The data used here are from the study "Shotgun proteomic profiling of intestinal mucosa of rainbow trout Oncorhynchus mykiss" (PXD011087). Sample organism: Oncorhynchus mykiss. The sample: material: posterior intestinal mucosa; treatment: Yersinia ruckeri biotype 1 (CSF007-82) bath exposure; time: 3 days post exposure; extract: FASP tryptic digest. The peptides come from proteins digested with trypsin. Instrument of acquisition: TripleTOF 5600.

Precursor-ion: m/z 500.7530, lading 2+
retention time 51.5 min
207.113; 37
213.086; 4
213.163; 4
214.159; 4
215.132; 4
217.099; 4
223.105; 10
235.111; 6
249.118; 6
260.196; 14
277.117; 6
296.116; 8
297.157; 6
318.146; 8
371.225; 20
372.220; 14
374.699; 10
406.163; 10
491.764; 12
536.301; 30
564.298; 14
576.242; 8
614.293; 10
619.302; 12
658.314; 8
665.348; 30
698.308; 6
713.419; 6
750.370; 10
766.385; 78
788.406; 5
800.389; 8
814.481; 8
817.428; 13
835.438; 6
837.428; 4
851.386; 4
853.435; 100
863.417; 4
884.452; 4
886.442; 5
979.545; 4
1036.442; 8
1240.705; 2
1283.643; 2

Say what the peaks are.
y2 = 260.196; y4 = 536.301; y5 = 665.348; y6 = 766.385; y7 = 853.435; b2 = 235.111; y3-H2O = 371.225; y6-H2O²⁺ = 374.699; b2-H2O = 217.099; b3-H2O = 318.146; a2 = 207.113; int(EF) = 277.117

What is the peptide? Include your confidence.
{"FSTEFELK": 0.99}